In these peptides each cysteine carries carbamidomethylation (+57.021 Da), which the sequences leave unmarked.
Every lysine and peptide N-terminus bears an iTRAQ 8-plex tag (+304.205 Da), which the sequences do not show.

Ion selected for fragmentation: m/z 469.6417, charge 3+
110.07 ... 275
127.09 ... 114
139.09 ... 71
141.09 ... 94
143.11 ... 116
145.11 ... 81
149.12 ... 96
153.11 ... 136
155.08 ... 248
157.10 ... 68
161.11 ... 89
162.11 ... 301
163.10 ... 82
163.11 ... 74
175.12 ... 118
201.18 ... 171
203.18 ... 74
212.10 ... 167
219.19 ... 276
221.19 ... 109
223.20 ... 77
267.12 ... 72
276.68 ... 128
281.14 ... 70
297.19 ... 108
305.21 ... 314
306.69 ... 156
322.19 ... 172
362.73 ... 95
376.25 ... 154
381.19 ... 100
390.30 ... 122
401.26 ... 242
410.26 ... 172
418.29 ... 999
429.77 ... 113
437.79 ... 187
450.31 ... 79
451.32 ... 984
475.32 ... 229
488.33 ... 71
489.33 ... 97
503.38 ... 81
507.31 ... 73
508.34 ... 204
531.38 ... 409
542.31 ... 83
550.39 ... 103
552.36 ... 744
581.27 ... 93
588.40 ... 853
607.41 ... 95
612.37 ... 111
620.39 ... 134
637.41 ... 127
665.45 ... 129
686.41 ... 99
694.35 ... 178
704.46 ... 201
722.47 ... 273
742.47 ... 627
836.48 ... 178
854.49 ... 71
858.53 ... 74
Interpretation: LLGPGLTK
Est. probability: 99%
Alternatives: n/a
Modifications: only the fixed ones | Intensity explained: 56% | Bond coverage: 7 of 7 | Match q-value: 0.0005 | Measured neutral mass: 1405.903 Da | Residues the ladder does not order: none
Explained peaks:
110.07 ... 275 = unassigned
127.09 ... 114 = internal GP-CO
139.09 ... 71 = unassigned
141.09 ... 94 = unassigned
143.11 ... 116 = unassigned
145.11 ... 81 = unassigned
149.12 ... 96 = unassigned
153.11 ... 136 = unassigned
155.08 ... 248 = internal GP
157.10 ... 68 = unassigned
161.11 ... 89 = unassigned
162.11 ... 301 = unassigned
163.10 ... 82 = unassigned
163.11 ... 74 = unassigned
175.12 ... 118 = unassigned
201.18 ... 171 = unassigned
203.18 ... 74 = unassigned
212.10 ... 167 = internal GPG
219.19 ... 276 = unassigned
221.19 ... 109 = unassigned
223.20 ... 77 = unassigned
267.12 ... 72 = unassigned
276.68 ... 128 = y2²⁺
281.14 ... 70 = unassigned
297.19 ... 108 = unassigned
305.21 ... 314 = intact tag
306.69 ... 156 = unassigned
322.19 ... 172 = unassigned
362.73 ... 95 = unassigned
376.25 ... 154 = unassigned
381.19 ... 100 = unassigned
390.30 ... 122 = a1
401.26 ... 242 = y5-H2O²⁺
410.26 ... 172 = y5²⁺
418.29 ... 999 = b1
429.77 ... 113 = y6-H2O²⁺
437.79 ... 187 = unassigned
450.31 ... 79 = unassigned
451.32 ... 984 = y1
475.32 ... 229 = unassigned
488.33 ... 71 = unassigned
489.33 ... 97 = unassigned
503.38 ... 81 = a2
507.31 ... 73 = unassigned
508.34 ... 204 = unassigned
531.38 ... 409 = b2
542.31 ... 83 = unassigned
550.39 ... 103 = unassigned
552.36 ... 744 = y2
581.27 ... 93 = unassigned
588.40 ... 853 = b3
607.41 ... 95 = unassigned
612.37 ... 111 = unassigned
620.39 ... 134 = unassigned
637.41 ... 127 = unassigned
665.45 ... 129 = y3
686.41 ... 99 = unassigned
694.35 ... 178 = unassigned
704.46 ... 201 = y4-H2O
722.47 ... 273 = y4
742.47 ... 627 = b5
836.48 ... 178 = unassigned
854.49 ... 71 = unassigned
858.53 ... 74 = y6-H2O

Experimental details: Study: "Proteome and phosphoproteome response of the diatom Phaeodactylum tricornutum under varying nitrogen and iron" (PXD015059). The sample was taken from Phaeodactylum tricornutum. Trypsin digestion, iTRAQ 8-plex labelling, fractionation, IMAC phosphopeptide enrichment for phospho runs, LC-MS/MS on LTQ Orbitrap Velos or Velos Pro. Experimental condition: material: cells. Enzyme: trypsin. Instrument | LTQ Orbitrap Velos.